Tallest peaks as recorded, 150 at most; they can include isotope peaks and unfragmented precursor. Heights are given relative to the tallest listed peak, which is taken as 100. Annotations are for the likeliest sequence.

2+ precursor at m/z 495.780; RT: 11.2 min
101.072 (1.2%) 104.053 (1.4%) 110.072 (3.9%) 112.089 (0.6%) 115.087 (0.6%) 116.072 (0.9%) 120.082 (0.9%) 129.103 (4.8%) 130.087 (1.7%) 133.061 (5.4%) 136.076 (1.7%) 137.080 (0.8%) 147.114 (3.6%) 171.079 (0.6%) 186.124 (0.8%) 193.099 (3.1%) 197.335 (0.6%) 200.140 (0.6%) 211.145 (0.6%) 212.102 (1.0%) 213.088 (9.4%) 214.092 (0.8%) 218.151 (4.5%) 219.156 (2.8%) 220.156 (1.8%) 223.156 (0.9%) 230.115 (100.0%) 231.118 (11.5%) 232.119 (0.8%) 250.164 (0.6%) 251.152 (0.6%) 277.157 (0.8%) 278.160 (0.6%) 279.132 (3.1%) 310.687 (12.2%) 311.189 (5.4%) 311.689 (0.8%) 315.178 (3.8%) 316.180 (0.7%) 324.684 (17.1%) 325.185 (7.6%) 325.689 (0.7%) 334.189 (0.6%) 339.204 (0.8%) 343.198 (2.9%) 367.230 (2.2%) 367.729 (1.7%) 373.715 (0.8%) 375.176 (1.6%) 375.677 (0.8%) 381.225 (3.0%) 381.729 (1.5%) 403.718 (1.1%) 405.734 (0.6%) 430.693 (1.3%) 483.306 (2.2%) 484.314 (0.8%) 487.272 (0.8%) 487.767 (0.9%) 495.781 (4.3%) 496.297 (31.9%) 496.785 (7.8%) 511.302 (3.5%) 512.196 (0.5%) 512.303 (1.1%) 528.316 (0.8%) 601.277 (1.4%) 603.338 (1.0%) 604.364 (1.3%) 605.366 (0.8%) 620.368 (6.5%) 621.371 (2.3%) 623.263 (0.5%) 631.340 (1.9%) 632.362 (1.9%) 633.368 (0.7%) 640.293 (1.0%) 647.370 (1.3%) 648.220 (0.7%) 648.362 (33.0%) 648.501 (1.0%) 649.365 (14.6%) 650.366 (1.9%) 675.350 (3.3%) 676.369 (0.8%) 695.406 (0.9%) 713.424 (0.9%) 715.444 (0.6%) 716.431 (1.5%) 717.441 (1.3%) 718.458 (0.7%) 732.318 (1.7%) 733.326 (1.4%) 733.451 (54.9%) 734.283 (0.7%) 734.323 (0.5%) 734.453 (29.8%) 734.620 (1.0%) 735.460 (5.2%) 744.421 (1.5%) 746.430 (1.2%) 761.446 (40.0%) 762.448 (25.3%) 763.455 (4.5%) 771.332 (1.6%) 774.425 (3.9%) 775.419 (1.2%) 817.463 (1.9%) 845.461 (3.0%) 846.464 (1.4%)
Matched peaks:
ion	m/z
imm H	110.072
y_1	133.061
internal-IP	211.145
y_2-H2O	212.102
y_2-NH3	213.088
y_2-NH3 M+1	214.092
internal-HI-CO	223.156
y_2	230.115
y_2 M+1	231.118
y_2 M+2	232.119
internal-HI	251.152
b_3	315.178
b_3 M+1	316.180
b_6^2	324.684
b_6^2 M+1	325.185
b_6^2 M+2	325.689
internal-PVH	334.189
y_3	343.198
b_7^2	381.225
b_7^2 M+1	381.729
a_5	483.306
a_5 M+1	484.314
precursor-NH3^2	487.272
precursor^2	495.781
b_5	511.302
b_5 M+1	512.303
a_6	620.368
a_6 M+1	621.371
b_6-NH3	631.340
b_6	648.362
b_6 M+1	649.365
b_6 M+2	650.366
a_7	733.451
a_7 M+1	734.453
a_7 M+2	735.460
b_7-NH3	744.421
b_7	761.446
b_7 M+1	762.448
b_7 M+2	763.455
Likeliest peptide: GTRPVHIPN
Chance of being right: 99%
Intensity explained: 73% | Bonds covered: 5 of 8 | From protein: Carbon monoxide dehydrogenase (SAMN02745219_00981, A0A1M6DNC7) | Protein positions: 413-421 | Measured neutral mass: 989.545 Da | Cleavage: one end was not made by the enzyme

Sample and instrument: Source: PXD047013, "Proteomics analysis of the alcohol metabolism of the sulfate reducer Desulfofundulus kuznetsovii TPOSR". Taxonomy: Desulfofundulus sp. TPOSR. Conditions of this sample: strain: TPOSR (DSM 110707); genome: GCF_011393055.1; material: cells; treatment: methanol (20 mM) as electron donor; time: mid-exponential phase. The protein sample was treated with trypsin for digestion. Mass spectrometer: Orbitrap Exploris 480. Fragmentation method: HCD.